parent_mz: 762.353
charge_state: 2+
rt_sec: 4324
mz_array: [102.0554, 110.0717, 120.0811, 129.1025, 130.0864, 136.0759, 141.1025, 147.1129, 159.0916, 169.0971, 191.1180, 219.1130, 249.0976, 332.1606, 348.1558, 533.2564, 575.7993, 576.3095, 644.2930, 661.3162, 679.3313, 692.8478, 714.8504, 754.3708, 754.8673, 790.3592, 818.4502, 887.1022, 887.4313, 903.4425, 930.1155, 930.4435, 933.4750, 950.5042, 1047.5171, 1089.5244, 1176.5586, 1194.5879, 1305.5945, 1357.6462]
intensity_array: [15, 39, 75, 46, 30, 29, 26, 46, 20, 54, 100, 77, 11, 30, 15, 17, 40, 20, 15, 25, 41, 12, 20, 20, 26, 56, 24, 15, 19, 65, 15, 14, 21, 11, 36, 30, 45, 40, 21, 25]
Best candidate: AFESWLEQEQEK - 99%
Modified residues: none
Molecular formula: C68H98N16O24
Intensity explained: 54%
Backbone bonds with an ion: 8 of 11
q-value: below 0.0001
From protein: Nesprin-1 (Syne1, Q6ZWR6)
Location: 3501-3512
Organism: Mus musculus
Measured neutral mass: 1522.691 Da
Residues the ladder does not order: A1-F2, E9-E11
Fragment assignments:
102.0554	immonium E
120.0811	immonium F
129.1025	y1-H2O
130.0864	y1-NH3
147.1129	y1
159.0916	immonium W
191.1180	a2
219.1130	b2
348.1558	b3
533.2564	y4
644.2930	y5-NH3
661.3162	y5
790.3592	y6
903.4425	y7
1089.5244	y8
1176.5586	y9
1305.5945	y10

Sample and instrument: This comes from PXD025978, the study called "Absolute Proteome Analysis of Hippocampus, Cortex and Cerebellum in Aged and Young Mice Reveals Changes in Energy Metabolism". Taxonomy: Mus musculus. Sample conditions: strain: C57BL/10J; extract: SDS lysate, MED FASP LysC and trypsin digest. Enzymatic digestion was performed using trypsin. Instrument: Q Exactive HF, HCD.